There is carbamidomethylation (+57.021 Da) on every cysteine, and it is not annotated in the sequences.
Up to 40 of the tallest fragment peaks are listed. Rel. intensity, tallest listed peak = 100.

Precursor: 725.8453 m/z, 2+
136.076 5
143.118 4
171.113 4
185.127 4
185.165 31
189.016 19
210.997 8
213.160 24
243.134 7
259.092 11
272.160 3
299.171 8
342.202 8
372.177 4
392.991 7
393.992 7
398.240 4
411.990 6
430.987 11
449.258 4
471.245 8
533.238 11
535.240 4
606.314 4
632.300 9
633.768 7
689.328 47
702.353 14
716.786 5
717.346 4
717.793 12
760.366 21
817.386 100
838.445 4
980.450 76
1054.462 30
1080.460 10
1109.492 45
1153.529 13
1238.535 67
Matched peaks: y1 = 185.127; y4 = 533.238; y5 = 632.300; y6 = 689.328; y7 = 760.366; y8 = 817.386; y9 = 980.450; y10 = 1109.492; y11 = 1238.535; b2 = 213.160; b3 = 342.202; b4 = 471.245; y7-NH3++ = 372.177; a2 = 185.165; internal-LE = 243.134; internal-EE = 259.092; internal-LEEY = 535.240; imm. Y = 136.076
Likeliest peptide: VLEEYGAGVCSTR[Label:13C(6)15N(4)] (confidence 0.99)
PTMs: a heavy SILAC label on R13; Formula: C54[13C]6H97N13[15N]4O22S; Calculated monoisotopic mass: 1449.6797 Da; Cleavages seen: 9 of 12; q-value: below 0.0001; Taxon: Homo sapiens; Observed mass: 1449.676 Da; Residues whose order the peaks leave open: V1-L2, C10-T12

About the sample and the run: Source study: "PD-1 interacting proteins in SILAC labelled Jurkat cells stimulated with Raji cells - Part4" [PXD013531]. The sample under study is from Homo sapiens. Conditions of this sample: strain: Jurkat T cells with heavy-labelled Raji B cells; material: PD-1-OST affinity-purified complexes from cell lysate; extract: Strep-Tactin affinity purification. Proteolytic enzyme: trypsin. Data were collected on Orbitrap Fusion Lumos. Multiply charged fragments may be listed at their singly charged m/z, since the data were charge-deconvoluted.